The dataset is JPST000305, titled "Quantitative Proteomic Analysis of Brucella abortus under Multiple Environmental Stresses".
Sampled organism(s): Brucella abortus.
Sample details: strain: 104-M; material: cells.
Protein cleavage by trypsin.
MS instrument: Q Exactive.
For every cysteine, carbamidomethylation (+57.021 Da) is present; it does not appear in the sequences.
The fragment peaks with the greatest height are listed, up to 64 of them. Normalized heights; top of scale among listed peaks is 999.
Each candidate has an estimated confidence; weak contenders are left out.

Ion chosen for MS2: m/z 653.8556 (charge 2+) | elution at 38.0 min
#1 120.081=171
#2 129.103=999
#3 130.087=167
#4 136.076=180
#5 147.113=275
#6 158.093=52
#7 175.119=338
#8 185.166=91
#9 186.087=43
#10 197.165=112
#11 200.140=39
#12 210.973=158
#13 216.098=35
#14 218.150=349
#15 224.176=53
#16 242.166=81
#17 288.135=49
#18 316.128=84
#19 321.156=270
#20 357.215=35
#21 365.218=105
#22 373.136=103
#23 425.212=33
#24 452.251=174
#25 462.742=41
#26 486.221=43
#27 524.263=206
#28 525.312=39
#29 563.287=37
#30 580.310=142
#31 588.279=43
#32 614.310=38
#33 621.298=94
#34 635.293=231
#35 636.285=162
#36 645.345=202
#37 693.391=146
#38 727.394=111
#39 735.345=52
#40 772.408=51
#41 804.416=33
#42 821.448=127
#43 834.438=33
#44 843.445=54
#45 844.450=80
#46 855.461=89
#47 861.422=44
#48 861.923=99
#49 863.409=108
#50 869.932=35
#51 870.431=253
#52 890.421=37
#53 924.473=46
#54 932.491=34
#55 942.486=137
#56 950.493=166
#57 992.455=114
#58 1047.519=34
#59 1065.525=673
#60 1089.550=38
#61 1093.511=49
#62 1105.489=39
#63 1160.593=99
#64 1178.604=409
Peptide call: KLDEQLQSFAK
Probability: 99%
Chemical formula: C58H95N15O19
Bond coverage: 10 of 10
Protein's organism: Brucella abortus
Precursor neutral mass: 1305.697 Da
Fragment assignments:
147.113,y1
218.150,y2
365.218,y3
452.251,y4
580.310,y5
693.391,y6
821.448,y7
950.493,y8
1065.525,y9
1178.604,y10
357.215,b3
614.310,b5
727.394,b6
855.461,b7
942.486,b8
1089.550,b9
1160.593,b10
129.103,y1-H2O
130.087,y1-NH3
200.140,y2-H2O
563.287,y5-NH3
804.416,y7-NH3
932.491,y8-H2O
1047.519,y9-H2O
524.263,y9-H2O(2+)
224.176,b2-H2O
924.473,b8-H2O
462.742,b8-H2O(2+)
645.345,prec-NH3(2+)
216.098,internal QS
373.136,internal DEQ
486.221,internal LDEQ
120.081,imm. F